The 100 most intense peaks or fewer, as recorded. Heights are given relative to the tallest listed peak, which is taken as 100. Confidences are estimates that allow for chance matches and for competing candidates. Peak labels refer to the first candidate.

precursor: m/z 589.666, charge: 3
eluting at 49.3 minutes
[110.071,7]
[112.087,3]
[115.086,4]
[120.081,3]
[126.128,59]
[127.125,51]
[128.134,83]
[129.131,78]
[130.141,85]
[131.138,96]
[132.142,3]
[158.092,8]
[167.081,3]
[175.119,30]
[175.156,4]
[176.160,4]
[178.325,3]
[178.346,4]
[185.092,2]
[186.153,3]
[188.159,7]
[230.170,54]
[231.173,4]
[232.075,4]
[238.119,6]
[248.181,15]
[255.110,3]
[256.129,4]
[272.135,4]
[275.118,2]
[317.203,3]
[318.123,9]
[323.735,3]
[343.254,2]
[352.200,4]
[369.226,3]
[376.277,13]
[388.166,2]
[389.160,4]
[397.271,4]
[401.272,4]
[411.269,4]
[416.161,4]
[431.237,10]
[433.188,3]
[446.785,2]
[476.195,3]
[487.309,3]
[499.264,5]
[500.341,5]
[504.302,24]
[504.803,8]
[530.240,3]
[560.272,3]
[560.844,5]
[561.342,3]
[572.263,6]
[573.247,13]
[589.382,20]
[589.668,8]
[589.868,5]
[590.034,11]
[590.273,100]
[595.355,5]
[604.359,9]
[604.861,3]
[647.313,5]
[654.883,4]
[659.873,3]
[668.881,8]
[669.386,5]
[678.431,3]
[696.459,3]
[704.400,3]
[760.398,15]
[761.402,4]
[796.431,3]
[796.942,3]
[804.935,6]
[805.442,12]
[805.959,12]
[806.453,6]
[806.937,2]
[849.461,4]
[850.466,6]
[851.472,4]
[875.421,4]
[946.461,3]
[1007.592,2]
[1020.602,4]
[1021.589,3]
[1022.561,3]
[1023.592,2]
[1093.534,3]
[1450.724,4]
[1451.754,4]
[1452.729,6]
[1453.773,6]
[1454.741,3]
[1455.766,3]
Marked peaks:
  175.119 y1+ +R
  431.237 y4+ +AAN
  647.313 y6+ +SE
  760.398 y7+ +L
  875.421 y8+ +D
  946.461 y9+ +A
  1093.534 y10+ +F
  317.203 b1+ +[TMT6plex]-S
  411.269 b3++ +K[TMT6plex]F
  446.785 b4++ +A
  1007.592 b5+ +D
  504.302 b5++
  560.844 b6++ +L
  604.359 b7++ +S
  668.881 b8++ +E
  704.400 b9++ +A
  158.092 y1-NH3+
  272.135 y2-NH3+
  595.355 b7-H2O++
  659.873 b8-H2O++
  589.668 precursor+++
  112.087 immonium R-NH3
  120.081 immonium F
  230.170 intact tag
  126.128 reporter ion
  127.125 reporter ion
  128.134 reporter ion
  129.131 reporter ion
  130.141 reporter ion
  131.138 reporter ion
  132.142 reporter ion isotope
  231.173 intact tag isotope
  504.803 b5++ isotope
  561.342 b6++ isotope
  604.861 b7++ isotope
  669.386 b8++ isotope
  761.402 y7+ isotope
Possible peptides:
* [TMT6plex]-SK[TMT6plex]FADLSEAANR (confident)
Chemical formula: C71[13C]8H129N19[15N]2O24
Calculated monoisotopic mass: 1765.9728 Da
Explained intensity: 63%
Bonds covered: 10 of 11
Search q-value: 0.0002
From protein: Vimentin (VIM, P08670)
Protein positions: 293-304
Precursor neutral mass: 1765.976 Da
Stretches of unproven order: A10-N11

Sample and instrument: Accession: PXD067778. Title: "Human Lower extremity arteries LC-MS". The origin of the sample is Homo sapiens. The study screens proteins in lower extremity arteries from patients with type 2 diabetes and from non-diabetic controls to find therapeutic targets for diabetic vascular complications. Three diabetic and three control artery samples, obtained at amputation, were labelled with a 6-plex TMT and measured together in repeated injections. Enzyme: trypsin. The measurements used TripleTOF 5600 as the mass spectrometer and HCD for fragmentation.